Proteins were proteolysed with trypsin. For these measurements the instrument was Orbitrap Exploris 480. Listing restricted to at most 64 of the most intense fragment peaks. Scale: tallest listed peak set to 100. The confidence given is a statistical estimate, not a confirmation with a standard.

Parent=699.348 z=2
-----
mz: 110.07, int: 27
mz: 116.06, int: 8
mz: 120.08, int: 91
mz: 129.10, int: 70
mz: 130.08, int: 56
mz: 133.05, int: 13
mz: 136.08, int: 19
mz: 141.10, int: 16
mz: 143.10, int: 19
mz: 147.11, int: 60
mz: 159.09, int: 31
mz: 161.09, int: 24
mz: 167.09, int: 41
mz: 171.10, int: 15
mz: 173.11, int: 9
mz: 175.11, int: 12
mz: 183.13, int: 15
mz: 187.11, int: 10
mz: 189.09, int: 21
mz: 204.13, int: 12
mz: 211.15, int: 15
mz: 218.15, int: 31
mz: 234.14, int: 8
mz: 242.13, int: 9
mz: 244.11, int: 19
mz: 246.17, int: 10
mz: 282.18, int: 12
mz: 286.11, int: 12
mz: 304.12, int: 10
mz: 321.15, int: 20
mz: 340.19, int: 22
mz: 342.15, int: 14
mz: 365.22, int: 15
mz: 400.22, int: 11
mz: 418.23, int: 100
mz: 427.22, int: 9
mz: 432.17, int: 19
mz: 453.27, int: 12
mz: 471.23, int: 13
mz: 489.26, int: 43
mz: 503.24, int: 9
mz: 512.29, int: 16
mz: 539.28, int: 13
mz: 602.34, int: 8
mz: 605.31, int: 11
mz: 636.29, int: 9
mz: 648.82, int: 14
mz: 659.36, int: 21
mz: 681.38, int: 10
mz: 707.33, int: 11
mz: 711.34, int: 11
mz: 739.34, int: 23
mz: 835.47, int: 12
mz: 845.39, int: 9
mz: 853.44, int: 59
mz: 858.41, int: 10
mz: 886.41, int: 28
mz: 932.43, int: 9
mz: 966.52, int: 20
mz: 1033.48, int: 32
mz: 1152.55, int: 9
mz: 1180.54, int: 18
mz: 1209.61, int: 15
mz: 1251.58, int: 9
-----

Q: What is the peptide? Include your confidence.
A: TSDQIH(+57.02)FFFAK
Reliability: 90%

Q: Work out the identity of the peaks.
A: imm. H (110.07), imm. F (120.08), y1 (147.11), a2 (161.09), b2 (189.09), y2 (218.15), int H(+57.02)F (342.15), y3 (365.22), y6^2 (427.22), b4 (432.17), y4 (512.29), y8-17^2 (539.28), y9^2 (605.31), int H(+57.02)FFF (636.29), y10^2 (648.82), y5 (659.36), a6 (711.34), b6 (739.34), y6 (853.44), a7 (858.41), b7 (886.41), y7 (966.52), b8 (1033.48), a9 (1152.55), b9 (1180.54), y9 (1209.61), b10 (1251.58)

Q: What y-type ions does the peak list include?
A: y1, y2, y3, y4, y5, y6, y7, y9 and y10.

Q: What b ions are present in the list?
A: b2, b4, b6, b7, b8, b9 and b10.

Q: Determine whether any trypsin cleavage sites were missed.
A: None.